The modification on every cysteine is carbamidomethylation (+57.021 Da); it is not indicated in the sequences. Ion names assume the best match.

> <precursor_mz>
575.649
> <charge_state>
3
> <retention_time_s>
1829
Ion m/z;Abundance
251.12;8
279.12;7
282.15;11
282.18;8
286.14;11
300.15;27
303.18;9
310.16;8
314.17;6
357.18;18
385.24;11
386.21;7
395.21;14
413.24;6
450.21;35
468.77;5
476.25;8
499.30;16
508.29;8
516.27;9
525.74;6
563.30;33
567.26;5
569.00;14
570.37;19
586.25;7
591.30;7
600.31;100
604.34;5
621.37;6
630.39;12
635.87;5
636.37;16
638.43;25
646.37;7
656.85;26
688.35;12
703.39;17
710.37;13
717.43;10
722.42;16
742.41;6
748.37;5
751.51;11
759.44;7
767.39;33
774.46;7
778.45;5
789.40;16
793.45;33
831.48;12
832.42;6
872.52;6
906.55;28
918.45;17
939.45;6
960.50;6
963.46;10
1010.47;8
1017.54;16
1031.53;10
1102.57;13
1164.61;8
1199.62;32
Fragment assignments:
688.35 y6
789.40 y7 +T
395.21 y7²⁺
918.45 y8 +E
1031.53 y9 +L
516.27 y9²⁺
1102.57 y10 +A
1199.62 y11 +P
600.31 y11²⁺
656.85 y12²⁺ +L
300.15 b3 +LEG
413.24 b4 +I
591.30 y11-H2O²⁺
282.15 b3-H2O
385.24 a4
282.18 internal LPA
314.17 internal ALE
Sequence: LEGILPALETSHAFAR [almost certain]
Mods: none; Elemental formula: C78H125N21O23; Intensity explained: 36%; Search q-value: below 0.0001; Source protein: Tryptophan synthase beta chain (trpB, A0AAE6G5H1); Precursor neutral mass: 1723.925 Da; Residues the ladder does not order: L1-G3, S11-R16
Likely co-fragmented peptide: KLGTGLFGGEGFIM[Oxidation]QR, charge 3, m/z 576.30; its peaks: y2 303.18, y3 450.21, y4 563.30, y5 710.37, b7 717.43, y6 767.39, b9 831.48, y9 1010.47, b11 1017.54, b12 1164.61

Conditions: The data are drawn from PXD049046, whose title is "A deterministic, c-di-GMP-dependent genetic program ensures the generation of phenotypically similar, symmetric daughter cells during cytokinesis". The sample comes from Myxococcus xanthus. The sample: material: cells; treatment: biotin 100 µM and cephalexin 35 µg/ml; time: 4 h; medium: 1% CTT liquid medium; extract: streptavidin enrichment of biotinylated proteins, on-bead tryptic digest. The proteins underwent trypsin digestion. MS2 spectra: HCD, acquired on Orbitrap Exploris 480.